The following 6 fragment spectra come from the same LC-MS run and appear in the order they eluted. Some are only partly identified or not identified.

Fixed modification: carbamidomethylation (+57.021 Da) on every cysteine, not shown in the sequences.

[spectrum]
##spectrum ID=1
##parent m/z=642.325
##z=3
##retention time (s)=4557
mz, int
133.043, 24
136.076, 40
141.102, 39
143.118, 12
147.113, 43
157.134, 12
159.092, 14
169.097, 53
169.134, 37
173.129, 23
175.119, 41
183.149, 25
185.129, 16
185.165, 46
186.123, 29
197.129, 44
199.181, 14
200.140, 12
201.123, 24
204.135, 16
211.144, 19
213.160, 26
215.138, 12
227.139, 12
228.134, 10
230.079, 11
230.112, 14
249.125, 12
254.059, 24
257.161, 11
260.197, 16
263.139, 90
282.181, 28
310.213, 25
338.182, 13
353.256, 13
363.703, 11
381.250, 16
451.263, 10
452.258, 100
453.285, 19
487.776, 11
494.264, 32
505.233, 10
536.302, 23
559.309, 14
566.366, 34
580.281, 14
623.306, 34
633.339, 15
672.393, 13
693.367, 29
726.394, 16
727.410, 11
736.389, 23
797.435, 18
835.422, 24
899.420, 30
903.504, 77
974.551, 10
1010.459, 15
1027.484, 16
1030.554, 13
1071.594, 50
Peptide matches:
1) AGKPVICATQM(+31.99)LESM(+15.99)IK (confidence 0.90)
Calculated mass: 1923.9468 Da
Backbone bonds with an ion: 12 of 16
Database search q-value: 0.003
Order not fixed by the main ion series: A1-K3, P4-V5, S14-M15
Interpreted peaks: [(133.043, "imm(C(cam))"), (147.113, "y1"), (169.097, "b4-NH3 2+"), (257.161, "b3"), (260.197, "y2"), (310.213, "int PVI"), (363.703, "b7 2+"), (453.285, "b5"), (494.264, "y4"), (505.233, "y8-H2O 2+"), (559.309, "y5-CH4SO"), (566.366, "b6"), (623.306, "y5"), (672.393, "y6-CH4SO"), (726.394, "b7"), (736.389, "y6"), (797.435, "b8"), (835.422, "y7-CH4SO"), (899.420, "y7"), (1010.459, "y8-NH3"), (1027.484, "y8")]

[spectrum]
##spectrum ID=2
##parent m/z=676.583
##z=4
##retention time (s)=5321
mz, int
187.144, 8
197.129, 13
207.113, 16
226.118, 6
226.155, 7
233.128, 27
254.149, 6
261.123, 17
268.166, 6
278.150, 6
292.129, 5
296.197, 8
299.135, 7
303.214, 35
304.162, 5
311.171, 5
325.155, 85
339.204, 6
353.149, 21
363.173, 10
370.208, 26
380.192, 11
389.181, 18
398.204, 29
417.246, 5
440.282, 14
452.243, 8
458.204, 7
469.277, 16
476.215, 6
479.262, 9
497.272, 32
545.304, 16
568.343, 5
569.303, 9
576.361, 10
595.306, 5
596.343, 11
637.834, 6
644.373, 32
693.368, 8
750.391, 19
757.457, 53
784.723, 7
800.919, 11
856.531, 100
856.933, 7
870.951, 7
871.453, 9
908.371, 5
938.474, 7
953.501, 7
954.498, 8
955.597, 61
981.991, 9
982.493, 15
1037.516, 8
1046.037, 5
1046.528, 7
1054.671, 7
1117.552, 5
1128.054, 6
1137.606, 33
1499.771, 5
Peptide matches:
1) (+26.02)-YYPYQSFQTPQHPSFLFQDKR (confidence 0.75)
Interpreted peaks: [(303.214, "y2"), (325.155, "a2"), (353.149, "b2"), (389.181, "int PYQ"), (476.215, "int PYQS"), (569.303, "y9 2+"), (637.834, "y10 2+"), (693.368, "y5"), (750.391, "y12 2+"), (800.919, "y13 2+"), (938.474, "y15 2+"), (981.991, "y16 2+"), (982.493, "y16 2+ iso1"), (1037.516, "y17-NH3 2+"), (1137.606, "y9"), (1499.771, "y12")]

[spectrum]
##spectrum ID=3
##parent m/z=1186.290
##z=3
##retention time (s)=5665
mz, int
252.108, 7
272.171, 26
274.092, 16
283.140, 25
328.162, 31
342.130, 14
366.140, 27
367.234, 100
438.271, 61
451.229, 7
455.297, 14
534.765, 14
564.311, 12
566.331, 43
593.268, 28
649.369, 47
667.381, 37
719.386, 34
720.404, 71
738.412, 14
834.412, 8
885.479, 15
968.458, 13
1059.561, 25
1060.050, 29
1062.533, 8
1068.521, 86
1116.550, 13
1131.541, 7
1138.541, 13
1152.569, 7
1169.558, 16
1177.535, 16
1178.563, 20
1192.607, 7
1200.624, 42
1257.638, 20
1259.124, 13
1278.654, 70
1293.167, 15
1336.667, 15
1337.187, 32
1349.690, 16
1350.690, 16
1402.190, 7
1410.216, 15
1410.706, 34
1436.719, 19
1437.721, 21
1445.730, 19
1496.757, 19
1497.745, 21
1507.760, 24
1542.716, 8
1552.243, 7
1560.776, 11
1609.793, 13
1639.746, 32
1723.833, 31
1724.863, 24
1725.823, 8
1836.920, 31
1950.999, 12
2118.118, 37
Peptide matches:
1) (+26.02)-VIQAQTAFSANPANPAILSEASAPIPHDGNLYPR (confidence 0.90)
Calculated mass: 3555.8110 Da
Backbone bonds with an ion: 20 of 33
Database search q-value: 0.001
Order not fixed by the main ion series: V1-Q3, P12-N14, P15-I17, S19-E20, P24-I25, P26-H27, G29-Y32, P33-R34
Interpreted peaks: [(272.171, "y2"), (283.140, "int ANP"), (328.162, "int QAQ"), (367.234, "b3"), (438.271, "b4"), (451.229, "int PANPA"), (534.765, "y9 2+"), (564.311, "int PANPAI"), (566.331, "b5"), (649.369, "b6-H2O"), (667.381, "b6"), (719.386, "y6"), (720.404, "b7-H2O"), (738.412, "b7"), (834.412, "y7"), (885.479, "b8"), (1059.561, "y20 2+"), (1068.521, "y9"), (1200.624, "y23 2+"), (1257.638, "y24 2+"), (1278.654, "y11"), (1293.167, "y25 2+"), (1336.667, "y26 2+"), (1349.690, "y12"), (1350.690, "y12 iso1"), (1410.216, "y27 2+"), (1410.706, "b28-H2O 2+"), (1436.719, "y13"), (1437.721, "y13 iso1"), (1445.730, "y28 2+"), (1496.757, "b30-NH3 2+"), (1507.760, "y14"), (1723.833, "y16"), (1836.920, "y17"), (2118.118, "y20")]

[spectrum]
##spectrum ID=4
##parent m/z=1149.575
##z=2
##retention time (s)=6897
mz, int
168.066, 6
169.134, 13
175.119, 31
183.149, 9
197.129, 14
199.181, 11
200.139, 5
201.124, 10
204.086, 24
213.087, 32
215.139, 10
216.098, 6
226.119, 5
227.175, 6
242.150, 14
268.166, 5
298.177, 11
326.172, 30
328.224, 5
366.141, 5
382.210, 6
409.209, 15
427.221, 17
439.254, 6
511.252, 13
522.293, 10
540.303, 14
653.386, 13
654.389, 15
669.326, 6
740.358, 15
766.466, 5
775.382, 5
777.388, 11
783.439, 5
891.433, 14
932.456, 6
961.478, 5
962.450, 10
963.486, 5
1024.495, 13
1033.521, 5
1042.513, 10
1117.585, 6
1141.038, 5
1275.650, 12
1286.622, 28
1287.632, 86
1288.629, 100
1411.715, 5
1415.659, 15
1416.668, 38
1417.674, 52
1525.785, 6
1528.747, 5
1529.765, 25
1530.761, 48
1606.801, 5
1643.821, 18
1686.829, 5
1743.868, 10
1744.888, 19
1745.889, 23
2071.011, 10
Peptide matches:
1) (+26.02)-AVANETGAFFFLINGPEIM(+15.99)SK (confidence 0.40)
Interpreted peaks: [(169.134, "a2"), (197.129, "b2"), (268.166, "b3"), (382.210, "b4"), (511.252, "b5"), (669.326, "b7"), (740.358, "b8"), (777.388, "y7"), (891.433, "y8"), (1042.513, "y19-H2O 2+"), (1117.585, "y10"), (1411.715, "y12"), (1686.829, "y15")]

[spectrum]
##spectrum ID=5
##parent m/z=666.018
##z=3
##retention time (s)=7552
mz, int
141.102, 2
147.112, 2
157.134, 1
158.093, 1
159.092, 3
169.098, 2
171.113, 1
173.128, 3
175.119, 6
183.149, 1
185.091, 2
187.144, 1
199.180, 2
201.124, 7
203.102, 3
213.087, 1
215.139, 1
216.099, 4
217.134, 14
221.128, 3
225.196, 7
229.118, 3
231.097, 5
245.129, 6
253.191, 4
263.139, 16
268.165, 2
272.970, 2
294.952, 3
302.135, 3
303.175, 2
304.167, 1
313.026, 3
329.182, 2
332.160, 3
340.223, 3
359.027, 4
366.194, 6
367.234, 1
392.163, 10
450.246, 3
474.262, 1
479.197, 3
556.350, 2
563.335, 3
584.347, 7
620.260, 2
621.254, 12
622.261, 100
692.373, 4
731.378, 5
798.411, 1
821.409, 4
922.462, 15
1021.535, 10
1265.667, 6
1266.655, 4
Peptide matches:
1) (+26.02)-LLSPFM(+15.99)PFVTEELFQR (confidence 0.85)
Calculated mass: 1995.0176 Da
Backbone bonds with an ion: 12 of 15
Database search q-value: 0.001
Order not fixed by the main ion series: L1-L2, P4-F5, P7-F8
Interpreted peaks: [(158.093, "y1-NH3"), (175.119, "y1"), (225.196, "a2"), (253.191, "b2"), (303.175, "y2"), (332.160, "int SPF"), (340.223, "b3"), (392.163, "int PFM(+15.99)"), (450.246, "y3"), (479.197, "int SPFM(+15.99)"), (556.350, "a5"), (563.335, "y4"), (584.347, "b5"), (692.373, "y5"), (731.378, "b6"), (821.409, "y6"), (922.462, "y7"), (1021.535, "y8"), (1265.667, "y10")]

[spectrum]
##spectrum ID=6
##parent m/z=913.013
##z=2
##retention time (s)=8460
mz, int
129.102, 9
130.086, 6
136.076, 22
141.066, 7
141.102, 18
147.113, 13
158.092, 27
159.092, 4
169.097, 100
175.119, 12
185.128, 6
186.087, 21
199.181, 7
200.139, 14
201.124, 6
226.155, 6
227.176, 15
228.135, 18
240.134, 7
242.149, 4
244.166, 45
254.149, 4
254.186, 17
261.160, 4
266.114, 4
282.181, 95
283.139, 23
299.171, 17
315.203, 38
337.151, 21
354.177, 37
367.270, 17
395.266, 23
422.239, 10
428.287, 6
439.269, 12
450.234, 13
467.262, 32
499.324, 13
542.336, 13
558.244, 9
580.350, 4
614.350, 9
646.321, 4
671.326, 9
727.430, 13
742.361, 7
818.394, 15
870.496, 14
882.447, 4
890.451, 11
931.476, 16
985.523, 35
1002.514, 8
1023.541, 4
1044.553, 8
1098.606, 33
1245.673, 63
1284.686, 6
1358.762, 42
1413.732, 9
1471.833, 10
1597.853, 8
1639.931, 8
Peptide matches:
1) NAPAIIFIDE(+14.02)LDAIAPK (confidence 0.90)
Calculated mass: 1824.0033 Da
Backbone bonds with an ion: 15 of 16
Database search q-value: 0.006
Order not fixed by the main ion series: N1-A2
Interpreted peaks: [(129.102, "y1-H2O"), (130.086, "y1-NH3"), (141.102, "int AP-CO"), (147.113, "y1"), (158.092, "a2"), (169.097, "int AP"), (185.128, "int AI"), (186.087, "b2"), (199.181, "int II-CO"), (226.155, "y2-H2O"), (227.176, "int II"), (240.134, "int APA"), (244.166, "y2"), (261.160, "int IF"), (266.114, "b3-NH3"), (282.181, "int PAI"), (283.139, "b3"), (315.203, "y3"), (337.151, "b4-NH3"), (354.177, "b4"), (395.266, "int PAII"), (428.287, "y4"), (439.269, "a5"), (450.234, "b5-NH3"), (467.262, "b5"), (499.324, "y5"), (542.336, "int PAIIF"), (580.350, "b6"), (614.350, "y6"), (727.430, "y7"), (870.496, "y8"), (985.523, "y9"), (1098.606, "y10"), (1245.673, "y11"), (1358.762, "y12"), (1471.833, "y13"), (1639.931, "y15")]

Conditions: The material is from Homo sapiens. Extracellular nanoparticles (small extracellular vesicles, non-vesicular fractions, exomeres and supermeres) were isolated from DiFi colorectal cancer cells by sequential ultracentrifugation and iodixanol gradients. Their proteomes were compared by LC-MS/MS to define the protein content of supermeres. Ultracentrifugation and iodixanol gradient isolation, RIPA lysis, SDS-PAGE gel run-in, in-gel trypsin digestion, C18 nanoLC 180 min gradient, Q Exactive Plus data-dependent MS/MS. For digestion, trypsin was used. How were the spectra acquired? On Q Exactive Plus, using HCD.